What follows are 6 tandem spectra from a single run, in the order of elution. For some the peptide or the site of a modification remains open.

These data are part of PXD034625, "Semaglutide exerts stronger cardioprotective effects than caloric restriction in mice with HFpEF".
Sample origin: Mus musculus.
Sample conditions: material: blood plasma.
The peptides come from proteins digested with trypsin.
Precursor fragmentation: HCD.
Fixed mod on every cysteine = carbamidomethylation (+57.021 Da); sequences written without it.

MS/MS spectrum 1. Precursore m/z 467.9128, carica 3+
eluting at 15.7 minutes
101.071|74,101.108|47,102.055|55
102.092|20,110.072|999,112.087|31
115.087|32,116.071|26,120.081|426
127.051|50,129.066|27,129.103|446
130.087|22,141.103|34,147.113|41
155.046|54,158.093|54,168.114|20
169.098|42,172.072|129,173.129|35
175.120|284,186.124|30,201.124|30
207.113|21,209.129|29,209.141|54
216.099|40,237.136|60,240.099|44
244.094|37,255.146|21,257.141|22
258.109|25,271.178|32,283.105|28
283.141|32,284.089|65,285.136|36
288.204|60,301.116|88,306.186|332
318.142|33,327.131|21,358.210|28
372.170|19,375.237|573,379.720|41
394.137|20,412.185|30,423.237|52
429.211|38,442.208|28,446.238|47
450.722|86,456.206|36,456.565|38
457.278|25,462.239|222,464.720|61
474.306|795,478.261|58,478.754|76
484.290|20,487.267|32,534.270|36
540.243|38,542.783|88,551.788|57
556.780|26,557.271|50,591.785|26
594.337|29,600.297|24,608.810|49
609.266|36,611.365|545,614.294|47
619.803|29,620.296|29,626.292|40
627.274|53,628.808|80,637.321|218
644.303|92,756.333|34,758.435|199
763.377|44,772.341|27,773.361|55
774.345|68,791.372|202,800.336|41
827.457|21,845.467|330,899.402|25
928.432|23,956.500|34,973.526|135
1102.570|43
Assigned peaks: {"y1": 175.120, "y2": 288.204, "y3": 375.237, "y4": 474.306, "y5": 611.365, "y5(2+)": 306.186, "y6": 758.435, "y6(2+)": 379.720, "y7": 845.467, "y7(2+)": 423.237, "y8": 973.526, "y8(2+)": 487.267, "y9": 1102.570, "y9(2+)": 551.788, "y10(2+)": 608.810, "y11(2+)": 637.321, "b2": 186.124, "b4": 429.211, "b5": 557.271, "b6": 644.303, "b7": 791.372, "b8": 928.432, "b8(2+)": 464.720, "y1-NH3": 158.093, "y2-NH3": 271.178, "y3-NH3": 358.210, "y4-NH3": 457.278, "y5-NH3": 594.337, "y7-H2O": 827.457, "y8-NH3": 956.500, "y8-H2O(2+)": 478.261, "y8-NH3(2+)": 478.754, "y9-H2O(2+)": 542.783, "y10-NH3(2+)": 600.297, "y11-NH3(2+)": 628.808, "b2-H2O": 168.114, "b2-NH3": 169.098, "b3-NH3": 283.141, "b4-NH3": 412.185, "b5-NH3": 540.243, "b6-H2O": 626.292, "b6-NH3": 627.274, "b7-H2O": 773.361, "b7-NH3": 774.345, "b8-NH3(2+)": 456.206, "a1": 101.108, "a7": 763.377, "precursor-NH3(3+)": 462.239, "GN internal": 172.072, "SL-CO internal": 173.129, "SL internal": 201.124, "HV-CO internal": 209.141, "QS internal": 216.099, "HV internal": 237.136, "EQ-H2O internal": 240.099, "NE internal": 244.094, "FH-CO internal": 257.141, "EQ internal": 258.109, "GNE-H2O internal": 283.105, "FH internal": 285.136, "GNE internal": 301.116, "SFH internal": 372.170, "imm Q": 101.071, "imm E": 102.055, "imm H": 110.072, "imm R-NH3": 112.087, "imm F": 120.081}
ID: KGNEQSFHVSLR [0.99]
Monoisotopic mass: 1400.7161 Da
Error: +0.4 ppm
Intensity explained: 83%
Peptide ends: one end was not made by the enzyme

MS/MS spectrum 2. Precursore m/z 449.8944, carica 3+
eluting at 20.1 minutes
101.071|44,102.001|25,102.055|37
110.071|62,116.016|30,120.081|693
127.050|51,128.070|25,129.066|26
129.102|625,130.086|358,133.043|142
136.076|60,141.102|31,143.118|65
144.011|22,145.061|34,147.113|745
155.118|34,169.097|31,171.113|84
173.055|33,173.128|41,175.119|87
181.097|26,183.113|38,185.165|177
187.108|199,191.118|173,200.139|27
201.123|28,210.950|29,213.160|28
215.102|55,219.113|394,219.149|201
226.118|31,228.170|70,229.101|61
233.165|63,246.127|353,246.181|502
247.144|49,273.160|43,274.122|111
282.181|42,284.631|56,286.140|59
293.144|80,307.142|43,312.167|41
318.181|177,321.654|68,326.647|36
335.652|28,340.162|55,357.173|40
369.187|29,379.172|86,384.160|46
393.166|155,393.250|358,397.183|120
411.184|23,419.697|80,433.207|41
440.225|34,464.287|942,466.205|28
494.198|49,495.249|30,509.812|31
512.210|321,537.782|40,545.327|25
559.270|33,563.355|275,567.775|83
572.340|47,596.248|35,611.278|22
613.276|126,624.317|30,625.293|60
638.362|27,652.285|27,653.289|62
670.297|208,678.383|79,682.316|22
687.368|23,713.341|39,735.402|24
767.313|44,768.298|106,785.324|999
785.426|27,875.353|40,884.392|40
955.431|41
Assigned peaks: {"y1": 147.113, "y2": 246.181, "y3": 393.250, "y4": 464.287, "y5": 563.355, "y5(2+)": 282.181, "y6": 678.383, "y7": 735.402, "y11(2+)": 537.782, "b2": 274.122, "b6": 613.276, "b6(2+)": 307.142, "b7": 670.297, "b7(2+)": 335.652, "b8": 785.324, "b8(2+)": 393.166, "b9": 884.392, "b10": 955.431, "y1-H2O": 129.102, "y1-NH3": 130.086, "y2-H2O": 228.170, "b6-NH3": 596.248, "b7-H2O": 652.285, "b7-H2O(2+)": 326.647, "b8-H2O": 767.313, "b8-NH3": 768.298, "b8-H2O(2+)": 384.160, "a1": 133.043, "a2": 246.127, "VA-CO internal": 143.118, "GD-CO internal": 145.061, "VA internal": 171.113, "GD internal": 173.055, "DV-CO internal": 187.108, "AF-CO internal": 191.118, "DV internal": 215.102, "AF internal": 219.113, "FV-CO internal": 219.149, "KD[-18.0106] internal": 226.118, "FV internal": 247.144, "DVA internal": 286.140, "VAF internal": 318.181, "KD[-18.0106]GG internal": 340.162, "DVAF internal": 433.207, "imm F": 120.081}
ID: CLKD[-18.0106]GGGDVAFVK [0.85]; else none of these [0.15]
Monoisotopic mass: 1346.6653 Da
Error: -2.9 ppm
Intensity explained: 76%

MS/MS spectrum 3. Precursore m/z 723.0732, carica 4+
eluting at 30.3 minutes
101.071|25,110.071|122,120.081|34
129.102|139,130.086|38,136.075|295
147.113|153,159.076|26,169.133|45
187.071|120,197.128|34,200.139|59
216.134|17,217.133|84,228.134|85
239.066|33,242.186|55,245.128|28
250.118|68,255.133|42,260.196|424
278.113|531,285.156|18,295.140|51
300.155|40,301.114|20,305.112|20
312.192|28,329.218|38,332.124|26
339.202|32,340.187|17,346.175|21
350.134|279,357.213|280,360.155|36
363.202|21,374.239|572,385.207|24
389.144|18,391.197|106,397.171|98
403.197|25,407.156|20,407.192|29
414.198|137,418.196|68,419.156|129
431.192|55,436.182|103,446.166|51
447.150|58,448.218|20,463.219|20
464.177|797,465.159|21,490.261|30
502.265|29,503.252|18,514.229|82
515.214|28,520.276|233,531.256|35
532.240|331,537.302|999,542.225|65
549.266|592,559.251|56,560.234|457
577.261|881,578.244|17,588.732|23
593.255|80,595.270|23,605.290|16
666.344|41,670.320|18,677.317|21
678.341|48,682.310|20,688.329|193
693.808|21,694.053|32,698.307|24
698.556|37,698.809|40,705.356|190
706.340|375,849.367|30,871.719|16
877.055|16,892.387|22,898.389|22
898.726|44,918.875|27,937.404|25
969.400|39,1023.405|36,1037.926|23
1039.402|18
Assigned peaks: {"y1": 147.113, "y5": 490.261, "y6": 605.290, "y10": 1039.402, "y11(2+)": 588.732, "y18(2+)": 918.875, "y19(2+)": 969.400, "y20(2+)": 1037.926, "y25(3+)": 849.367, "y26(3+)": 898.389, "y27(4+)": 698.307, "b2": 197.128, "y1-H2O": 129.102, "y1-NH3": 130.086, "y19-CH4SO(2+)": 937.404, "a2": 169.133, "imm Q": 101.071, "imm H": 110.071, "imm F": 120.081, "y27(4+) M+1": 698.556, "y27(4+) M+2": 698.809, "y26(3+) M+1": 898.726}
ID: VPFDAATLHTSTAMAAQHGM[+15.9949]DDDGTGQK [0.35]; else none of these [0.65]

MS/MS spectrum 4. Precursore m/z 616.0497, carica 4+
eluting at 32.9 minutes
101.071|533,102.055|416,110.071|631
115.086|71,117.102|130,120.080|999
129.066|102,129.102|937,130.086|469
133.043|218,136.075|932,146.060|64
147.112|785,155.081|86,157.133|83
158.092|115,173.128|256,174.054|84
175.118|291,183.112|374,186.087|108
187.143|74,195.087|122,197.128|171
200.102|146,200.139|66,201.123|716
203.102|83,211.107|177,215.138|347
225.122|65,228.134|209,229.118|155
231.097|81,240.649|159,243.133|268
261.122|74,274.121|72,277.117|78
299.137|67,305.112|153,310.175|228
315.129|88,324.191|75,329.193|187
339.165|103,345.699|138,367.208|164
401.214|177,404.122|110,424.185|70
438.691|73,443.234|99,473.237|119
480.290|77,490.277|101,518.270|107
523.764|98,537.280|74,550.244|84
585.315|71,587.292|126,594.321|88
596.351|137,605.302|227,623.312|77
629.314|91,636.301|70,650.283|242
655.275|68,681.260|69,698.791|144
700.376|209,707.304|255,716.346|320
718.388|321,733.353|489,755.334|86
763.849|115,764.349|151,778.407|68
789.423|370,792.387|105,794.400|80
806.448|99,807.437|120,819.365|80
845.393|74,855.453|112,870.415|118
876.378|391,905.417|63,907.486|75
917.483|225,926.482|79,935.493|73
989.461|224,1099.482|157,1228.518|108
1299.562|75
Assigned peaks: {"y1": 147.112, "y2": 310.175, "y3": 473.237, "y5": 733.353, "y6": 870.415, "y8": 1099.482, "y8(2+)": 550.244, "y9": 1228.518, "y10": 1299.562, "y10(2+)": 650.283, "y11(2+)": 707.304, "y12(2+)": 763.849, "b2": 229.118, "b6": 623.312, "b8": 807.437, "b9": 935.493, "y1-H2O": 129.102, "y1-NH3": 130.086, "y11-NH3(2+)": 698.791, "y12-NH3(2+)": 755.334, "y13-NH3(2+)": 819.365, "b2-H2O": 211.107, "b3-H2O": 324.191, "b5-H2O": 518.270, "b6-H2O": 605.302, "b7-H2O": 718.388, "b8-H2O": 789.423, "b9-H2O": 917.483, "a1": 102.055, "a2": 201.123, "NA-CO internal": 158.092, "NA internal": 186.087, "GH internal": 195.087, "AQ internal": 200.102, "LN-CO internal": 200.139, "LN internal": 228.134, "P[+15.9949]F internal": 261.122, "NAE internal": 315.129, "P[+15.9949]FY internal": 424.185, "imm Q": 101.071, "imm H": 110.071, "imm F": 120.080, "imm Y": 136.075, "y12(2+) M+1": 764.349}
ID: EVLGHSIAQLNAENDHP[+15.9949]FYYK [0.60]; else none of these [0.40]

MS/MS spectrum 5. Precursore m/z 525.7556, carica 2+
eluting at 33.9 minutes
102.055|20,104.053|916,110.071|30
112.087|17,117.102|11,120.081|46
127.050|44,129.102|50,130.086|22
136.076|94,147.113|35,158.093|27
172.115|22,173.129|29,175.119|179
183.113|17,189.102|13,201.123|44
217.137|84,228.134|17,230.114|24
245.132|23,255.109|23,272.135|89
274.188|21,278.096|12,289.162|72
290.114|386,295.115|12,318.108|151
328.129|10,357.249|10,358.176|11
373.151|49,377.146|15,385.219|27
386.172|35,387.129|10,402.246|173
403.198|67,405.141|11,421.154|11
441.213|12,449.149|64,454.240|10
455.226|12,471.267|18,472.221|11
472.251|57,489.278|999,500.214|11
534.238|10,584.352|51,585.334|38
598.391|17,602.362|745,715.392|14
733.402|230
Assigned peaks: {"y1": 175.119, "y2": 289.162, "y3": 402.246, "y4": 489.278, "y5": 602.362, "y6": 733.402, "b3": 318.108, "b4": 449.149, "y1-NH3": 158.093, "y2-NH3": 272.135, "y3-NH3": 385.219, "y4-H2O": 471.267, "y4-NH3": 472.251, "y5-H2O": 584.352, "y5-NH3": 585.334, "y6-H2O": 715.392, "a2": 127.050, "a3": 290.114, "a4": 421.154, "LS-CO internal": 173.129, "LS-H2O internal": 183.113, "LS internal": 201.123, "ML-CO internal": 217.137, "LN internal": 228.134, "ML internal": 245.132, "imm M": 104.053, "imm R-NH3": 112.087, "imm Y": 136.076}
ID: D[-18.0106]GYMLSLNR [0.85]; else none of these [0.15]
Monoisotopic mass: 1049.4964 Da
Error: +0.2 ppm
Intensity explained: 88%
Taxon: Mus musculus

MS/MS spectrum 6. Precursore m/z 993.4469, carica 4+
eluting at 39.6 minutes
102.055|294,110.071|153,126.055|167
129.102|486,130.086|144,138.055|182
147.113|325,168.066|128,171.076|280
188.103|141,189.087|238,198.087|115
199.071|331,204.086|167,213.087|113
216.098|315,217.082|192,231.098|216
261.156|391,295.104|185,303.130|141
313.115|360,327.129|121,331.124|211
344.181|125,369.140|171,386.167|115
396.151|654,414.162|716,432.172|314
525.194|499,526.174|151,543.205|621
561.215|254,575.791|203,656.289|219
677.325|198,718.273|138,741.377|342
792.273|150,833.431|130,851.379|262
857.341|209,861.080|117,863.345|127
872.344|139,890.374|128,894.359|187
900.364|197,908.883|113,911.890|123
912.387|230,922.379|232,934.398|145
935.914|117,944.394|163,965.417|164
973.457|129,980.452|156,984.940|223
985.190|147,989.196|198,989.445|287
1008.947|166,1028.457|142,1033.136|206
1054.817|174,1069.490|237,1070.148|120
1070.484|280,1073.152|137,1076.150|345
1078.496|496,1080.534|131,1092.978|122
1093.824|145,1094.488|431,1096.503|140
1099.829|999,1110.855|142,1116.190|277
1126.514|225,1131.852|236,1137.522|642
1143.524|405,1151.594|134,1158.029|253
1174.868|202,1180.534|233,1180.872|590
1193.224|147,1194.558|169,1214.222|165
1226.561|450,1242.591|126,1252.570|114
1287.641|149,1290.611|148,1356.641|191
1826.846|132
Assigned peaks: {"y1": 147.113, "y2": 261.156, "y5": 677.325, "y6": 833.431, "y8": 1143.524, "y9": 1242.591, "y10": 1356.641, "y13(2+)": 851.379, "y14(2+)": 908.883, "y16(2+)": 1008.947, "y19(2+)": 1158.029, "y20(2+)": 1226.561, "y21(2+)": 1290.611, "y25(3+)": 1033.136, "y26(3+)": 1076.150, "y27(3+)": 1099.829, "y28(3+)": 1137.522, "y29(3+)": 1180.534, "y30(3+)": 1214.222, "b2": 217.082, "b3": 331.124, "b4": 432.172, "b5": 561.215, "y1-H2O": 129.102, "y1-NH3": 130.086, "y18-NH3(2+)": 1092.978, "y20-CH4SO(2+)": 1194.558, "b2-H2O": 199.071, "b3-H2O": 313.115, "b4-H2O": 414.162, "b5-H2O": 543.205, "b6-H2O": 656.289, "b19-NH3(2+)": 1069.490, "a1": 102.055, "a2": 189.087, "a3": 303.130, "precursor-NH3(4+)": 989.196, "NT-CO internal": 188.103, "NT-H2O internal": 198.087, "TE-H2O internal": 213.087, "NT internal": 216.098, "TE internal": 231.098, "TEL internal": 344.181, "imm H": 110.071, "precursor-NH3(4+) M+1": 989.445, "y29(3+) M+1": 1180.872}
ID: ESNTELAEDCEIKHLGQSLDCNANVYM[+15.9949]RPW[+3.9949]ENK [0.85]; else none of these [0.15]
Monoisotopic mass: 3969.7568 Da
Error: +0.4 ppm
Intensity explained: 55%
Taxon: Mus musculus